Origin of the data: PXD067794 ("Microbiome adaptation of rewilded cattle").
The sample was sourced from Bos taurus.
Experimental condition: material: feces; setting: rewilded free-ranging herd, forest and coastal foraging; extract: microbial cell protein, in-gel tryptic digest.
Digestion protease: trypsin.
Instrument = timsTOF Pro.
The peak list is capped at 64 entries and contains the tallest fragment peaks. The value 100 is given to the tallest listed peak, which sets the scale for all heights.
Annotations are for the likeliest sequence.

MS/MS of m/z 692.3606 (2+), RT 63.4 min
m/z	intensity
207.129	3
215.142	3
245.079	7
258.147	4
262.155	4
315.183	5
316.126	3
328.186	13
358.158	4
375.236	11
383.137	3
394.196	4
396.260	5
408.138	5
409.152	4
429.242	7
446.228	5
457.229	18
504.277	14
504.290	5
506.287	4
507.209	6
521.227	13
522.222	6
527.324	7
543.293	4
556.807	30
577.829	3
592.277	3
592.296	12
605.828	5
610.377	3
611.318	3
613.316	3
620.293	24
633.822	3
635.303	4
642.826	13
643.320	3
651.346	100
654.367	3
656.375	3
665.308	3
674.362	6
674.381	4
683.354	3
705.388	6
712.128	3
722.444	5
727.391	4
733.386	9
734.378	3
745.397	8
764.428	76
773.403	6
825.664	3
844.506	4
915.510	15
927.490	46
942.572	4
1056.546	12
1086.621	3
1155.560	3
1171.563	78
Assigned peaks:
375.236 → y(3)
504.277 → y(4)
651.346 → y(5)
764.428 → y(6)
927.490 → y(7)
1056.546 → y(8)
1171.563 → y(9)
642.826 → y(10) 2+
328.186 → b(3)
457.229 → b(4)
620.293 → b(5)
633.822 → y(10)-H2O 2+
592.296 → a(5)
683.354 → precursor-H2O 2+
245.079 → int. DQ[+0.9840]
358.158 → int. LDQ[+0.9840]
408.138 → int. DQ[+0.9840]Y
521.227 → int. LDQ[+0.9840]Y
Proposed peptide: VLDQ[+0.9840]YIFELSR - 99%
Modified residues: deamidation on Q4; Calculated monoisotopic mass: 1382.7082 Da; Precursor error: -1.1 ppm; Cleavages seen: 8 of 10; Observed mass: 1382.707 Da